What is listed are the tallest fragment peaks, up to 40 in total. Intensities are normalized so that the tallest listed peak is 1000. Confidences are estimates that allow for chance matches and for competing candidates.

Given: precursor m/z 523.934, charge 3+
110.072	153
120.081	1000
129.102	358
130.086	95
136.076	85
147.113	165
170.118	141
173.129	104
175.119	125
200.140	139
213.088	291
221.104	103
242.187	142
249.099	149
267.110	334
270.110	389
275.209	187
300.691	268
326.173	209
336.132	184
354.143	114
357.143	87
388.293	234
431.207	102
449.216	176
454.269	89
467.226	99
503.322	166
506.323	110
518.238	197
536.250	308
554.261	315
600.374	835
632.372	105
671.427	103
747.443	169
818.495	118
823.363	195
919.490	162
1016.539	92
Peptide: EHSISPGDFPDIKK
Estimated confidence: 99%
Modified residues: none
Calculated mass: 1568.7835 Da
Matched intensity: 83%
Cleavages seen: 11 of 13
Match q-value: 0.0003
Species: Drosophila melanogaster
Measured neutral mass: 1568.780 Da
Order not fixed by the main ion series: E1-H2, G7-D8
Peak labels: [(120.08, "imm F"), (600.37, "y5"), (270.11, "internal PGD"), (129.10, "y1-H2O"), (267.11, "b2"), (554.26, "b5"), (536.25, "b5-H2O"), (213.09, "internal PD"), (300.69, "y5++"), (388.29, "y3"), (326.17, "internal PDI"), (823.36, "b8"), (275.21, "y2"), (336.13, "b3-H2O"), (449.22, "b4-H2O"), (747.44, "y6"), (503.32, "y4"), (147.11, "y1"), (919.49, "y8"), (110.07, "imm H"), (249.10, "b2-H2O"), (242.19, "internal IK"), (354.14, "b3"), (467.23, "b4"), (130.09, "y1-NH3"), (1016.54, "y9"), (454.27, "internal PDIK"), (357.14, "internal SPGD")]

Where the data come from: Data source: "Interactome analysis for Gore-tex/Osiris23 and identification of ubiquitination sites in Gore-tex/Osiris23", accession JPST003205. Sampled organism(s): Drosophila melanogaster. Experimental condition: strain: Schneider 2 (S2) cells; material: cultured cells; medium: Sf-900II serum-free medium. The peptides result from digestion with trypsin.